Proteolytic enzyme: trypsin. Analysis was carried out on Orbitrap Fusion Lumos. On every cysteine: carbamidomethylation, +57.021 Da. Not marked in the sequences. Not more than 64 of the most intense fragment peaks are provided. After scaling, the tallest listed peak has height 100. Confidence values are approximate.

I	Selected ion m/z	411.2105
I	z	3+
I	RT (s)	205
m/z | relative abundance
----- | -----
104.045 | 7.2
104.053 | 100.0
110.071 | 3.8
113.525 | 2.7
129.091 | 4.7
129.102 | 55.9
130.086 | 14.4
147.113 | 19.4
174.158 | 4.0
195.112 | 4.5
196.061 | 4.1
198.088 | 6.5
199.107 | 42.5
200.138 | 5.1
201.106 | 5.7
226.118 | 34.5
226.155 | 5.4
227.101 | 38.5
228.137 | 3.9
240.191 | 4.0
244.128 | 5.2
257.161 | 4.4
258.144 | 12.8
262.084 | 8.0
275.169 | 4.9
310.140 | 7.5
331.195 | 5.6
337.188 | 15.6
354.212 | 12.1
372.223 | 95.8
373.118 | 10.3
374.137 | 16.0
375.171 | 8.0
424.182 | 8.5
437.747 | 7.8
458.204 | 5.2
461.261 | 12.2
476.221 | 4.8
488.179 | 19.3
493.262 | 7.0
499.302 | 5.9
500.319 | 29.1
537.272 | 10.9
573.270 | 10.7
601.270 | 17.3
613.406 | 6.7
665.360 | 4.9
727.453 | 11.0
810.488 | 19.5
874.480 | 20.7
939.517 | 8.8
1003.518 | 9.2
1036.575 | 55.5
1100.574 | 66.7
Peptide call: MPEM(ox)NIKPQK
Match probability: 98%
Lower-ranked matches: none
Modifications: oxidation on M4; Monoisotopic mass: 1230.6101 Da; Share of listed intensity explained: 78%; Bond coverage: 9 of 9; Observed mass: 1230.610 Da
Peak identities: 104.053 = immonium M, 372.223 = y3, 1100.574 = y9, 129.102 = y1-H2O, 1036.575 = y9-CH4SO, 199.107 = int. PE-CO, 227.101 = int. PE, 226.118 = int. PQ, 500.319 = y4, 874.480 = y7, 147.113 = y1, 488.179 = int. PEM(ox)N, 374.137 = int. PEM(ox), 130.086 = y1-NH3, 258.144 = y2-NH3, 354.212 = y3-H2O, 727.453 = y6, 1003.518 = y8, 375.171 = int. M(ox)NI, 262.084 = int. M(ox)N, 437.747 = y7++, 493.262 = y8-H2O++, 613.406 = y5, 201.106 = a2, 226.155 = int. KP, 275.169 = y2, 257.161 = y2-H2O